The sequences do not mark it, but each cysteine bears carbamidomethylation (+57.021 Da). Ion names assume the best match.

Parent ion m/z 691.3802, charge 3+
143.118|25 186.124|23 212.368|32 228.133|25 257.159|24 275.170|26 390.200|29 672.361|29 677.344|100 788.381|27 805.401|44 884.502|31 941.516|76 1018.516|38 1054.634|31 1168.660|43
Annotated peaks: internal LN = 228.133, y2-H2O = 257.159, y2 = 275.170, y3 = 390.200, b6 = 672.361, y6 = 677.344, y7-NH3 = 788.381, y7 = 805.401, b8 = 884.502, b9 = 941.516, y9 = 1018.516, b10 = 1054.634, b11 = 1168.660
Leading candidate: KLTAEELVGLNVQSTVDQK - 99%
Mods: none
Molecular formula: C89H154N24O32
Monoisotopic mass: 2071.1161 Da
Share of listed intensity explained: 87%
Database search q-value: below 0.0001
Order not fixed by the main ion series: K1-E6, L7-V8, S14-V16, Q18-K19

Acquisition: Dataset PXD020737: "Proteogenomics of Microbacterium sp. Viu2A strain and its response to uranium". Material from Microbacterium sp. was analysed. Shotgun proteomics of the bacterium Microbacterium sp. Viu2A exposed to 10 µM uranyl nitrate versus an unexposed control. Cells were sampled 30 min, 4 h and 24 h after exposure, and proteins were identified against a database derived from the strain's complete genome. The sample: strain: Viu2A. Digested with trypsin. For these measurements the instrument was Q Exactive HF.